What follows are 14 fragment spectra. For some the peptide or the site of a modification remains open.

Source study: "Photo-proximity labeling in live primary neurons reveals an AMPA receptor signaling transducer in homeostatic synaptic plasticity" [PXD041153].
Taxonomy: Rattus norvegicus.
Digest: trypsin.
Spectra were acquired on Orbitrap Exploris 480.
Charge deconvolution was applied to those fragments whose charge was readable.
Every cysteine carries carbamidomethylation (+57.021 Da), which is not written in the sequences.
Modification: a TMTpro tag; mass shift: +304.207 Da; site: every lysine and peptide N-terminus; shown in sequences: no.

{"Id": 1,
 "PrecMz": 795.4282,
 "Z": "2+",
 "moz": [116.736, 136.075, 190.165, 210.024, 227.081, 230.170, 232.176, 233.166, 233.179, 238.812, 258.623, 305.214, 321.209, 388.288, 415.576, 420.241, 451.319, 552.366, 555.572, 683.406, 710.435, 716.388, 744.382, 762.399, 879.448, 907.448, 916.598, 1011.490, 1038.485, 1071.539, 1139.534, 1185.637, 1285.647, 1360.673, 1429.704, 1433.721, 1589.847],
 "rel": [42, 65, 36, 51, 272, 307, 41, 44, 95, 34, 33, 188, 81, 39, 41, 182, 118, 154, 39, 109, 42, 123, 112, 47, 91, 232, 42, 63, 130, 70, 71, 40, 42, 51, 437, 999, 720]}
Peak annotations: y1 +K (451.319); y2 +T (552.366); y3 +M (683.406); b5 (907.448); b6 +M (1038.485); b7 +T (1139.534); a5 (879.448); p (1589.847); whole tag (305.214)
Proposed peptide: ESAWEMTK, 0.35 / another sequence or form, 0.65
Measured neutral mass: 1588.842 Da

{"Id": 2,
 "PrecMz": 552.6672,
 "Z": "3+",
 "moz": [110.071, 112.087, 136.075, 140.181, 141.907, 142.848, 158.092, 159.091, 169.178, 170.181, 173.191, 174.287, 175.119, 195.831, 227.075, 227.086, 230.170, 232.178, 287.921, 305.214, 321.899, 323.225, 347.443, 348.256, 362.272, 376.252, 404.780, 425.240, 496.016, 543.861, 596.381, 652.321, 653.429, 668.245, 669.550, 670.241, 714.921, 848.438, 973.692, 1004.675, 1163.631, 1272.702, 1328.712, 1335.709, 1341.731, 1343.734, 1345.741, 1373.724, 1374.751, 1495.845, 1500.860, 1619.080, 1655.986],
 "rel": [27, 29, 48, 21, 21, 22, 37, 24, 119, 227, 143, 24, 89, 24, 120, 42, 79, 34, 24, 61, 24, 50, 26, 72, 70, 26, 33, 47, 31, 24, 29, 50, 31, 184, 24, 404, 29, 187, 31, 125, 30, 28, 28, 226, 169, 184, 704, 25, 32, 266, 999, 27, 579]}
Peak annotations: y1 +R (175.119); y5 (652.321); y7 +PV (848.438); b1 +A (376.252); b2^2 +K (404.780); b4 +PV (1004.675); y1-NH3 (158.092); a1 (348.256); p (1655.986); immonium R-NH3 (112.087); immonium Y (136.075); immonium W (159.091); whole tag (305.214)
Proposed peptide: AKPVWYAGR, 0.50 / another sequence or form, 0.50
Measured neutral mass: 1654.980 Da

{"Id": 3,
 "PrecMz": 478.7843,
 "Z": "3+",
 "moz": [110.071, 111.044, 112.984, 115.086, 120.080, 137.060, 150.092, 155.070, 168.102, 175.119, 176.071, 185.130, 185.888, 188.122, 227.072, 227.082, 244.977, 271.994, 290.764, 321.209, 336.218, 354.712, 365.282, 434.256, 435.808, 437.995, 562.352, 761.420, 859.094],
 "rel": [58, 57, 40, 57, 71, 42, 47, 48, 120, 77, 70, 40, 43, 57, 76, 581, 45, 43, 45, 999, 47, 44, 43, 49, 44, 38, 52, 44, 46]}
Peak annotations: nothing assigned
Proposed peptide: no reliable match
Measured neutral mass: 1433.331 Da

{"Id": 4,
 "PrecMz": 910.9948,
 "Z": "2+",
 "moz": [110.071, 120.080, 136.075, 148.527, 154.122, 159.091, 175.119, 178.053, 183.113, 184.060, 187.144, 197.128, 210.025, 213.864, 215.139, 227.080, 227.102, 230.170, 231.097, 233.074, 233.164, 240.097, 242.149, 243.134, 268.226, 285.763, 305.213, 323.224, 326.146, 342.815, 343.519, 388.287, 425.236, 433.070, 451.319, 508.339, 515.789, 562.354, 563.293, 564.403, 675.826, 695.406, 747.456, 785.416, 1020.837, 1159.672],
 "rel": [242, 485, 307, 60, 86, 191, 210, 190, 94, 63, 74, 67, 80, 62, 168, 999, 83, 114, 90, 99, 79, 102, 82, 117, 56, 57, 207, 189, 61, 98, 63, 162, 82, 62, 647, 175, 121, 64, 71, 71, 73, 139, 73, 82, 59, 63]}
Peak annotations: nothing assigned
Proposed peptide: no reliable match
Measured neutral mass: 1819.975 Da

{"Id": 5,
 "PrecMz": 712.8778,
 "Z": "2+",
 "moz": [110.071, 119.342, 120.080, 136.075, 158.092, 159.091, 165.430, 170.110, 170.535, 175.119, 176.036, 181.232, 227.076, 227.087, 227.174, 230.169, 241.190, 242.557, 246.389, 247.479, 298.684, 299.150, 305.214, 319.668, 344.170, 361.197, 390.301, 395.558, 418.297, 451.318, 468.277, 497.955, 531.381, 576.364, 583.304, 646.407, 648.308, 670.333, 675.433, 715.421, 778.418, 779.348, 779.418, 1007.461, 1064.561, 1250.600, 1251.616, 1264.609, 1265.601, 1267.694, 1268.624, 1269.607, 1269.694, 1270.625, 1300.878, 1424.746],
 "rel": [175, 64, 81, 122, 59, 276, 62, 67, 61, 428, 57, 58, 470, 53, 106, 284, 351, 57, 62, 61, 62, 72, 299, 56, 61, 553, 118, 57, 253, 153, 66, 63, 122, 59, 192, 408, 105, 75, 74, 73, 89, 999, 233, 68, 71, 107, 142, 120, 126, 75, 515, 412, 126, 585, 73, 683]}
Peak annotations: nothing assigned
Proposed peptide: unknown
Measured neutral mass: 1423.741 Da

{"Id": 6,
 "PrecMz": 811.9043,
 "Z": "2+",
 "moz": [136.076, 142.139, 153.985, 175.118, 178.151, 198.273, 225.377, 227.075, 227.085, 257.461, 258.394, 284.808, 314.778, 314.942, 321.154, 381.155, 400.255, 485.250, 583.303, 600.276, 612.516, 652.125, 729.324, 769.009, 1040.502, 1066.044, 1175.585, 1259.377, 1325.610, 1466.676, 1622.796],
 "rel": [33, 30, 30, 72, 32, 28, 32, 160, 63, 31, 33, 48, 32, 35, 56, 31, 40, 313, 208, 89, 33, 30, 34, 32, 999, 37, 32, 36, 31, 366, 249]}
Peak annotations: y1 +R (175.118); y3 +FY (485.250); y4 +D (600.276); y5 +E (729.324); y8 +PTI (1040.502); b2 +YD (583.303); y2-NH3 (321.154); p (1622.796); immonium Y (136.076)
Proposed peptide: YDPTIEDFYR, 0.85 / another sequence or form, 0.15
Measured neutral mass: 1621.794 Da

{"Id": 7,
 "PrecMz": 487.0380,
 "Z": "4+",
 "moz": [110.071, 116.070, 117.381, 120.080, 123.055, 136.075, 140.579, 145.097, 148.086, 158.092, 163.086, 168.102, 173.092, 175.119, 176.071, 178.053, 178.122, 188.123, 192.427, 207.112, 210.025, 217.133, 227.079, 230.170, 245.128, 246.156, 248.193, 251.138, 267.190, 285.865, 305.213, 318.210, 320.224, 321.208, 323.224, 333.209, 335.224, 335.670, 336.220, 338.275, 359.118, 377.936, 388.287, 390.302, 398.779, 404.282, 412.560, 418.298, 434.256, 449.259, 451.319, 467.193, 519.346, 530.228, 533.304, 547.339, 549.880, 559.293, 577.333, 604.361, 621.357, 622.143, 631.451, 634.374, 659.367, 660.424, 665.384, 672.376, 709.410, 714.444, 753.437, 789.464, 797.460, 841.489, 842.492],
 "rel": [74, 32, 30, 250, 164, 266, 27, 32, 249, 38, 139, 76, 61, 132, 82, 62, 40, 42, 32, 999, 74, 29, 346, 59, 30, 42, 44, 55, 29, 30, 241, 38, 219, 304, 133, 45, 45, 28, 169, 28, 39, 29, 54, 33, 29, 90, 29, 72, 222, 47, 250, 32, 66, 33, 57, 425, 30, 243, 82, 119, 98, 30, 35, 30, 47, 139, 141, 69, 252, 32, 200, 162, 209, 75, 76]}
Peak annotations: nothing assigned
Proposed peptide: unassigned
Measured neutral mass: 1944.123 Da

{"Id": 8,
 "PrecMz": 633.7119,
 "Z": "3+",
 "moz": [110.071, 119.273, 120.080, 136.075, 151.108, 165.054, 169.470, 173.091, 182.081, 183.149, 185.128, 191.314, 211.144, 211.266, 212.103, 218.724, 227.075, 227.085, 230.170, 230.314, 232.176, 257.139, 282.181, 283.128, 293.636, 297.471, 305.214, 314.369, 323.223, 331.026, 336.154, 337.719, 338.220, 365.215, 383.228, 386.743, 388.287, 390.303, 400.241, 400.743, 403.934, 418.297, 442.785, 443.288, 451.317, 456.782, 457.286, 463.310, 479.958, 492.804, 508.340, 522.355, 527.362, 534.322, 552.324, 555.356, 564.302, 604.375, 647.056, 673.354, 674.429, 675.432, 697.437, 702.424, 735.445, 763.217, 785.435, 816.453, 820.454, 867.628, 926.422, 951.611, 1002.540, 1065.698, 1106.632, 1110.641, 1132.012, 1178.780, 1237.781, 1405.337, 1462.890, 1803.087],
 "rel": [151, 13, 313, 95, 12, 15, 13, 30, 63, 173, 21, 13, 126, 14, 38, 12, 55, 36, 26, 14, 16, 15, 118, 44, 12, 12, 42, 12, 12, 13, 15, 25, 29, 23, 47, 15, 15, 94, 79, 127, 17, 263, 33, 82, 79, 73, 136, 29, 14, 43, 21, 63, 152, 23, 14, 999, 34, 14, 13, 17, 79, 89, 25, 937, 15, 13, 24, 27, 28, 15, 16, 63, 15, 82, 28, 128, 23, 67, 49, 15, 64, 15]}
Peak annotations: nothing assigned
Proposed peptide: no reliable match
Measured neutral mass: 1898.114 Da

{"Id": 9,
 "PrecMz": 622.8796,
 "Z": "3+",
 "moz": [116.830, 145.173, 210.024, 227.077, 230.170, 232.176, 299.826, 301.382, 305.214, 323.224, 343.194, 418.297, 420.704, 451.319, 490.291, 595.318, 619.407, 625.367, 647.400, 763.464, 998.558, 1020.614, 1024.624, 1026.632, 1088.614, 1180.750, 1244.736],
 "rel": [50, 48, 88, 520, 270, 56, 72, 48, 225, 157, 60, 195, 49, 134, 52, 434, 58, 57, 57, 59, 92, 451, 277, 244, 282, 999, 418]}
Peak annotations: nothing assigned
Proposed peptide: no peptide assigned
Measured neutral mass: 1865.617 Da

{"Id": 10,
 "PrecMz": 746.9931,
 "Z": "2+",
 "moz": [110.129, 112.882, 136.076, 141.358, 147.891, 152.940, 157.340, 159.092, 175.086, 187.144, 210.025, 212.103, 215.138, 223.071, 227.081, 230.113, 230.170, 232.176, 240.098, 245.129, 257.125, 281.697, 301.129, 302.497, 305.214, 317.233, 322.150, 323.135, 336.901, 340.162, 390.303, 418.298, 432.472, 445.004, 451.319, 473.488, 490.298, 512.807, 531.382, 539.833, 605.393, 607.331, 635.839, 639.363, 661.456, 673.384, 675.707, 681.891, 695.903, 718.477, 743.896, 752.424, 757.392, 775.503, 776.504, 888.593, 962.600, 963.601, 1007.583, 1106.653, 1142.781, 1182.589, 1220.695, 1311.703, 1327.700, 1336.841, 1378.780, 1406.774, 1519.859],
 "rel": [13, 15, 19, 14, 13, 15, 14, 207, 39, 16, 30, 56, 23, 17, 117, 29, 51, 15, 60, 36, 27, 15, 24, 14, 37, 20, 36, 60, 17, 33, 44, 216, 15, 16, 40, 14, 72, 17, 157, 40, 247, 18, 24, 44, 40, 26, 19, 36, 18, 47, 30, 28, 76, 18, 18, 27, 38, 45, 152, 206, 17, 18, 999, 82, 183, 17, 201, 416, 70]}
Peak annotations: y1 +K (451.319); y3 +PG (605.393); y4 +L (718.477); y6 +PF (962.600); b1 +I (418.298); b2 +I (531.382); b4 +PF (775.503); b5 +L (888.593); a1 (390.303); whole tag (305.214); y6 13C (963.601)
Proposed peptide: IIPFLPGK, 0.60 / another sequence or form, 0.40
Measured neutral mass: 1491.972 Da

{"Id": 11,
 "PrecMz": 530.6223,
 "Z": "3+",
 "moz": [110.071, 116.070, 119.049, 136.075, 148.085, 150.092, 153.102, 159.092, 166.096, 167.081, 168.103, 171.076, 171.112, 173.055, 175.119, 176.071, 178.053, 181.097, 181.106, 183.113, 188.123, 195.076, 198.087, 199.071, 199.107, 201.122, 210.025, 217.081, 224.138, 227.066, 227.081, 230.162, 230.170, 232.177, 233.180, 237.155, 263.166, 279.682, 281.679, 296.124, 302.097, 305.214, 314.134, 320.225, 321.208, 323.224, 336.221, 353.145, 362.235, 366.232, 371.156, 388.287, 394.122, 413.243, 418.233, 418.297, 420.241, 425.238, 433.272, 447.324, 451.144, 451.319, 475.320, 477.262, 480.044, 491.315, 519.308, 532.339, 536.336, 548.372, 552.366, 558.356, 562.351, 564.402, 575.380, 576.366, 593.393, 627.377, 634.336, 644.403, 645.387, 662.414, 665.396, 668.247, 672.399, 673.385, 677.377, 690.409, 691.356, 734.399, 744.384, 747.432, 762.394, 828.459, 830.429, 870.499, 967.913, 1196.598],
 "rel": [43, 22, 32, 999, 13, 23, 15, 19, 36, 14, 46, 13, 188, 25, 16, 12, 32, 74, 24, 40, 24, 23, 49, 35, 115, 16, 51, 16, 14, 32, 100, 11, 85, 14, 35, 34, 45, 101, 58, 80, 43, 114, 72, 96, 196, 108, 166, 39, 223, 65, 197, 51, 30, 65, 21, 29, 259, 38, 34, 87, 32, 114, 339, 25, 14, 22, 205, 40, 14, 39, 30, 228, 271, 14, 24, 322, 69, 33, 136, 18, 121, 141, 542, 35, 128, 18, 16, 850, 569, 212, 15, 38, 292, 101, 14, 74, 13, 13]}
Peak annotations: nothing assigned
Proposed peptide: no peptide assigned
Measured neutral mass: 1588.845 Da

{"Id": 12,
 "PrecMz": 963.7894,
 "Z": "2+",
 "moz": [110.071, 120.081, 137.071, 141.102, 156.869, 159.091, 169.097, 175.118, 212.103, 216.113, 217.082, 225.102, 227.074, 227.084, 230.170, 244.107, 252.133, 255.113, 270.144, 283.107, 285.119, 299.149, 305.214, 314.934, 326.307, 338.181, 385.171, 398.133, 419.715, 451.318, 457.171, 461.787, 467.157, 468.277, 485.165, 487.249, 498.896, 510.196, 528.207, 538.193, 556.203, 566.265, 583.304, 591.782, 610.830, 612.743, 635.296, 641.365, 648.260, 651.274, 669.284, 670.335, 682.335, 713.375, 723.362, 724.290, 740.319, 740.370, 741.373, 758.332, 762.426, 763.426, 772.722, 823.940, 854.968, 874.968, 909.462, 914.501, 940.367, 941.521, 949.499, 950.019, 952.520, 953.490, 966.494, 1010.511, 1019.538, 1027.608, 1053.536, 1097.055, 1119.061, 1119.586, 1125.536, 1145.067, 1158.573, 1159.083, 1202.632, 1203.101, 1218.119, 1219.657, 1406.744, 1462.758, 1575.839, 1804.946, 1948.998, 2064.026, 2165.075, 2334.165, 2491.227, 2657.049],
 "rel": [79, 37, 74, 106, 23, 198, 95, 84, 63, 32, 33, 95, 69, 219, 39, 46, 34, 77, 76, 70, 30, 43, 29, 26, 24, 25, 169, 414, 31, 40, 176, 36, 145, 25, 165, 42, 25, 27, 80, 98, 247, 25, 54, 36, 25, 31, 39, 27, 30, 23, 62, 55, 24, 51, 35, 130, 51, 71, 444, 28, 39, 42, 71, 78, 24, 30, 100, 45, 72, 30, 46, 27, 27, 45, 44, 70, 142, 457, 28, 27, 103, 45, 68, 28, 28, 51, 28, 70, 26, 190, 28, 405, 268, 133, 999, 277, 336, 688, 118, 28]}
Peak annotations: nothing assigned
Proposed peptide: no peptide assigned
Measured neutral mass: 1925.564 Da

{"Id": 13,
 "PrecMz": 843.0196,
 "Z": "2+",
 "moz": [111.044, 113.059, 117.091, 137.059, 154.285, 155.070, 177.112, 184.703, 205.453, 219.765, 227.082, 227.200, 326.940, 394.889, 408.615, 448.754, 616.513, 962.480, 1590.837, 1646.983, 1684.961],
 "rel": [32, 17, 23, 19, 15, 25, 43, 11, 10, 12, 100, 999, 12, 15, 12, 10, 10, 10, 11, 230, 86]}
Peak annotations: nothing assigned
Proposed peptide: no confident match
Measured neutral mass: 1684.025 Da

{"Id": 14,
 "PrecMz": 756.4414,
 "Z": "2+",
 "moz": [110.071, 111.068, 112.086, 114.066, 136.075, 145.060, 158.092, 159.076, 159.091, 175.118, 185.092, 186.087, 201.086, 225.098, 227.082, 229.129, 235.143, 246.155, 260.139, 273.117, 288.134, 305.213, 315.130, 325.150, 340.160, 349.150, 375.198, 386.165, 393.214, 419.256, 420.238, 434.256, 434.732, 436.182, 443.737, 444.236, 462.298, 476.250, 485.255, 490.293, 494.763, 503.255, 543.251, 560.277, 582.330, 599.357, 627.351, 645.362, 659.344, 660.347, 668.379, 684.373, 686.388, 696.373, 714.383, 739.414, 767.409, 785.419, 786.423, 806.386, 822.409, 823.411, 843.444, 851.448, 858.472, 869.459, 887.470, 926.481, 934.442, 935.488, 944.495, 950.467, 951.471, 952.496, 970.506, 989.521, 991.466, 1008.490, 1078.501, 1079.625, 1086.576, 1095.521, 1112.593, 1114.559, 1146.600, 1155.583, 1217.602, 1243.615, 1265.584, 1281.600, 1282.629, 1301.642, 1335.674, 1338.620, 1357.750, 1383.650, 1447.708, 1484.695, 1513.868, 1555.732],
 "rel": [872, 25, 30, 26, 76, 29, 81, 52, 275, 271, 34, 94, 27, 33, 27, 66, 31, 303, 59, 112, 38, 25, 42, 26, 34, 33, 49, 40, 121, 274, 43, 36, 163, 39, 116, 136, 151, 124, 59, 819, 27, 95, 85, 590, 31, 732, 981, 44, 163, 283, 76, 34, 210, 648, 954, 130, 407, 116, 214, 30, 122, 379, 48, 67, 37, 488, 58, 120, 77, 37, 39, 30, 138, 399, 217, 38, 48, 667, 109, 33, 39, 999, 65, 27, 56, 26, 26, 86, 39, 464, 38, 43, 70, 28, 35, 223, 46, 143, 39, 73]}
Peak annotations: nothing assigned
Proposed peptide: no confident match
Measured neutral mass: 1510.868 Da